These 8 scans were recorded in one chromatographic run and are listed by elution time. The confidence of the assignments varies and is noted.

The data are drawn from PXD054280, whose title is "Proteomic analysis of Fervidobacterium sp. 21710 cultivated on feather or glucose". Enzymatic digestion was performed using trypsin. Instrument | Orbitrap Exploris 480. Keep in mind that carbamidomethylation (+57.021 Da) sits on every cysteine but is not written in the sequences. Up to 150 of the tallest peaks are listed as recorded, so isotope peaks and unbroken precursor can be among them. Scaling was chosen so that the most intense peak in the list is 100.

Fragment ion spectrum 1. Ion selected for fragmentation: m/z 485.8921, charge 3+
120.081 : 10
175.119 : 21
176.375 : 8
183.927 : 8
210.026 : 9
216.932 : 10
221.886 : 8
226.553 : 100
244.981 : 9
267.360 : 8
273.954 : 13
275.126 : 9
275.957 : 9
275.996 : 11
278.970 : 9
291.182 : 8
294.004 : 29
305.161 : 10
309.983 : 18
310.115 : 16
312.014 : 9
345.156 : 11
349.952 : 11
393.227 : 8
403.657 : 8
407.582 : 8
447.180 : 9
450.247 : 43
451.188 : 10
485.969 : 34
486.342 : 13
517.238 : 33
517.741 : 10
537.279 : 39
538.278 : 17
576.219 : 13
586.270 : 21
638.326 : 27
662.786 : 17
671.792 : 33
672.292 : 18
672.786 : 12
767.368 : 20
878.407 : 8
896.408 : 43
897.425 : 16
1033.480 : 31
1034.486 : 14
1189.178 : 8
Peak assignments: [(120.081, "F immonium"), (175.119, "y1"), (275.126, "int HH"), (305.161, "y2-NH3"), (310.115, "int GDH"), (345.156, "b6^2"), (393.227, "y3"), (450.247, "y4"), (517.238, "y9^2"), (517.741, "y9^2 13C"), (537.279, "y5"), (538.278, "y5 13C"), (638.326, "y6"), (662.786, "y12-H2O^2"), (671.792, "y12^2"), (672.292, "y12^2 13C"), (767.368, "y7"), (878.407, "y8-H2O"), (896.408, "y8"), (1033.480, "y9"), (1034.486, "y9 13C")]
What it could be:
  LGDHHEETSGAFR	99%
Elemental formula: C61H90N20O22; Intensity explained: 51%; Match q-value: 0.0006

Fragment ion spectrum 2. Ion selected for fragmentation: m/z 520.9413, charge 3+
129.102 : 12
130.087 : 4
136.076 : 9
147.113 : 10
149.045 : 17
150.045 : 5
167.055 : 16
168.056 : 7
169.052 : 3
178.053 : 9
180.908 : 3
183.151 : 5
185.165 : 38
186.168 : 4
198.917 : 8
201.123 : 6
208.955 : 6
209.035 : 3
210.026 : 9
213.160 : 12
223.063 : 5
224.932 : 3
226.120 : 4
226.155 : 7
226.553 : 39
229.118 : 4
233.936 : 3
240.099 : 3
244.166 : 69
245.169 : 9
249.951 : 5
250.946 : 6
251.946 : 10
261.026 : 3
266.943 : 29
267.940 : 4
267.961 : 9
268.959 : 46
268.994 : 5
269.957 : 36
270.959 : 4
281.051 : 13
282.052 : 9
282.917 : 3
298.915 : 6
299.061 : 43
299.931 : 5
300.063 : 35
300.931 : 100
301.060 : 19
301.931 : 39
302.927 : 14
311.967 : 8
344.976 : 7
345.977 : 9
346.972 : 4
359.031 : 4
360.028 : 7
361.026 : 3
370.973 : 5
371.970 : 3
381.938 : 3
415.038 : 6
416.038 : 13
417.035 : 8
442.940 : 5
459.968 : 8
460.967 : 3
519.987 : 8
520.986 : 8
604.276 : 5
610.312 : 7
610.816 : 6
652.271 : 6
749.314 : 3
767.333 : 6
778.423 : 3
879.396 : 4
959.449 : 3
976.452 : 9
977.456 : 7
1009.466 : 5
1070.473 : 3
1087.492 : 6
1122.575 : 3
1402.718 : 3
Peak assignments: [(129.102, "y1-H2O"), (130.087, "y1-NH3"), (136.076, "Y immonium"), (147.113, "y1"), (185.165, "a2"), (186.168, "a2 13C"), (213.160, "b2"), (226.155, "y2-H2O"), (244.166, "y2"), (245.169, "y2 13C"), (604.276, "y5"), (610.312, "y10^2"), (610.816, "y10^2 13C"), (767.333, "y6")]
What it could be:
  IVEPLNKYMNDPK	99%
Elemental formula: C70H113N17O21S; Intensity explained: 20%; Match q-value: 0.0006

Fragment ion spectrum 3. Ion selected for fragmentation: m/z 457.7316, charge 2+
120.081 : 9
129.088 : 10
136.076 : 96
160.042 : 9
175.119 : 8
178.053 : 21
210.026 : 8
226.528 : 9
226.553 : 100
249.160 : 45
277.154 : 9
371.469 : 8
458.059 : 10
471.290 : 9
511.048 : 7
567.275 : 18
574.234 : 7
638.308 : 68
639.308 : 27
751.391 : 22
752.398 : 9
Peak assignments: [(120.081, "F immonium"), (136.076, "Y immonium"), (175.119, "y1"), (249.160, "a2"), (277.154, "b2"), (567.275, "y4"), (638.308, "y5"), (639.308, "y5 13C"), (751.391, "y6"), (752.398, "y6 13C")]
What it could be:
  YLAFNMR	50%
  YIAFNMR	50%

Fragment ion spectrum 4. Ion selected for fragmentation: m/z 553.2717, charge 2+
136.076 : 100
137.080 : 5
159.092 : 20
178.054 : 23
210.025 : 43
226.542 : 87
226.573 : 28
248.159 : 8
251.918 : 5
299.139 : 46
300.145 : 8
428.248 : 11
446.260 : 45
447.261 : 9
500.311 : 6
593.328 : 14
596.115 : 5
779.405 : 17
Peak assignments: [(136.076, "Y immonium"), (137.080, "Y immonium 13C"), (159.092, "W immonium"), (248.159, "y2"), (299.139, "a2"), (300.145, "a2 13C"), (428.248, "y4-H2O"), (446.260, "y4"), (447.261, "y4 13C"), (593.328, "y5"), (779.405, "y6")]
What it could be:
  YYWFPTTK	99%
Elemental formula: C57H72N10O13; Intensity explained: 59%; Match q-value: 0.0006

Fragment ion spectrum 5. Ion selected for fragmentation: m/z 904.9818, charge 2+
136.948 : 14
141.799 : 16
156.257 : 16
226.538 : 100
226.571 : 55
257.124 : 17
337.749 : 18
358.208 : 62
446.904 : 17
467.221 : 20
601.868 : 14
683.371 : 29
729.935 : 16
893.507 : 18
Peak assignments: [(257.124, "b3"), (358.208, "y4"), (467.221, "b5-NH3"), (683.371, "y7"), (893.507, "y9")]
What it could be:
  QAGINFDVAPIPDLPGGK	60%

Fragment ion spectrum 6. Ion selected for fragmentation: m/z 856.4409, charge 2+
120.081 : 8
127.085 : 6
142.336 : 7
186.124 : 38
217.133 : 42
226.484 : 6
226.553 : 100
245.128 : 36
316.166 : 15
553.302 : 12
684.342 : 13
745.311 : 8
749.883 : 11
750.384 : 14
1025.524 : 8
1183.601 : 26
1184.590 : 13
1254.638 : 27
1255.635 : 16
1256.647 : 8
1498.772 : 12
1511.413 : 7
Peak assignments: [(120.081, "F immonium"), (186.124, "a2"), (316.166, "int PFA"), (553.302, "y5"), (684.342, "y6"), (749.883, "y14^2"), (750.384, "y14^2 13C"), (1025.524, "y9"), (1183.601, "y11"), (1254.638, "y12"), (1255.635, "y12 13C"), (1256.647, "y12 13C2"), (1498.772, "y14")]
What it could be:
  NVPFAGTDIIMFSTAK	90%
Elemental formula: C78H122N18O23S; Intensity explained: 48%; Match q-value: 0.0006

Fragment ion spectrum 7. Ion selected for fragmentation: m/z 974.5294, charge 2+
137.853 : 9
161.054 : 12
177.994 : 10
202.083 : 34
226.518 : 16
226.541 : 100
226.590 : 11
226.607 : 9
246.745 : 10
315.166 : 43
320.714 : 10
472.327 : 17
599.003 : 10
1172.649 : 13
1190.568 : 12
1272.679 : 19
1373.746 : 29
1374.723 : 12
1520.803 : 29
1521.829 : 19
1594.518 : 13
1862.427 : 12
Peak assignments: [(202.083, "b2"), (315.166, "b3"), (472.327, "y4"), (1272.679, "y12"), (1373.746, "y13"), (1520.803, "y14")]
What it could be:
  SNLLFTTGSQQALDLLAR	90%
Elemental formula: C85H142N24O28; Intensity explained: 38%; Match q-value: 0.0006

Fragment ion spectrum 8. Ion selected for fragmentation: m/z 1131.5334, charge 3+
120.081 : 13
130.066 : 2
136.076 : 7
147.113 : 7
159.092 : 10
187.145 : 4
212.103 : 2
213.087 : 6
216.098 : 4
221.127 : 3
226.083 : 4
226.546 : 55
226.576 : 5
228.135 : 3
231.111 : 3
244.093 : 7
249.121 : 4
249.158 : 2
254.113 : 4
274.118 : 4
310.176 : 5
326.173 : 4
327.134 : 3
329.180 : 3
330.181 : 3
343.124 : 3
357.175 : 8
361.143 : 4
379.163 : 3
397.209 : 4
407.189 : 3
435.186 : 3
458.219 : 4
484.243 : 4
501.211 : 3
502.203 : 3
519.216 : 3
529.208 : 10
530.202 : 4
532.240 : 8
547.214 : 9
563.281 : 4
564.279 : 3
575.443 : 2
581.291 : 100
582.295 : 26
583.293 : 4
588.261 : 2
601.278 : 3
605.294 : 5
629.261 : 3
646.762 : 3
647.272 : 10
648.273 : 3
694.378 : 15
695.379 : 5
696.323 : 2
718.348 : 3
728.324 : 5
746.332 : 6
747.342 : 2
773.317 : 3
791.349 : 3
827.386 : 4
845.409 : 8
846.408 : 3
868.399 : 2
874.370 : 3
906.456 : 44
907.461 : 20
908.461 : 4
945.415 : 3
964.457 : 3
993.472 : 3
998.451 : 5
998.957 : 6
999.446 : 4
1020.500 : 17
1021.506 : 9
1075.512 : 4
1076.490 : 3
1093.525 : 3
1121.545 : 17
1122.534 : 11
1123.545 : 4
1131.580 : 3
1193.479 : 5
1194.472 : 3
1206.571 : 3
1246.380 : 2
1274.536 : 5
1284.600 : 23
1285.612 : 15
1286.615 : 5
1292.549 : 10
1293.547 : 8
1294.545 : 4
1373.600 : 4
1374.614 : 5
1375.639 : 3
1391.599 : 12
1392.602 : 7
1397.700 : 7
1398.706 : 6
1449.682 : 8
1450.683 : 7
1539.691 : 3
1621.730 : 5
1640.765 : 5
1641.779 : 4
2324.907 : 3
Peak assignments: [(120.081, "F immonium"), (136.076, "Y immonium"), (147.113, "y1"), (159.092, "W immonium"), (212.103, "int NP"), (213.087, "int PD"), (216.098, "int TN"), (221.127, "int FT-CO"), (226.083, "int NE-H2O"), (228.135, "int LN"), (231.111, "int FT-H2O"), (244.093, "int NE"), (249.121, "int FT"), (274.118, "b2"), (310.176, "y2"), (326.173, "int PDI"), (329.180, "int TLN"), (357.175, "int LNE"), (379.163, "int YTN"), (397.209, "y3"), (435.186, "int FTAD"), (484.243, "y4"), (519.216, "a5"), (529.208, "b5-H2O"), (532.240, "int PFTAD"), (547.214, "b5"), (563.281, "y5-H2O"), (581.291, "y5"), (582.295, "y5 13C"), (583.293, "y5 13C2"), (694.378, "y6"), (695.379, "y6 13C"), (773.317, "b7-H2O"), (791.349, "b7"), (874.370, "b8-H2O"), (906.456, "y8"), (907.461, "y8 13C"), (908.461, "y8 13C2"), (945.415, "b9-H2O"), (1020.500, "y9"), (1021.506, "y9 13C"), (1121.545, "y10"), (1193.479, "b11"), (1194.472, "b11 13C"), (1206.571, "y21-H2O^2"), (1274.536, "b12-H2O"), (1284.600, "y11"), (1285.612, "y11 13C"), (1286.615, "y11 13C2"), (1292.549, "b12"), (1293.547, "b12 13C"), (1294.545, "b12 13C2"), (1373.600, "b13-H2O"), (1374.614, "b13-H2O 13C"), (1391.599, "b13"), (1392.602, "b13 13C"), (1397.700, "y12"), (1398.706, "y12 13C"), (1621.730, "b15-H2O"), (1640.765, "y14"), (1641.779, "y14 13C")]
What it could be:
  WSDGTPFTADDVVFTLNEIYTNPDIPSSYK	99%
Elemental formula: C155H222N34O52; Intensity explained: 69%; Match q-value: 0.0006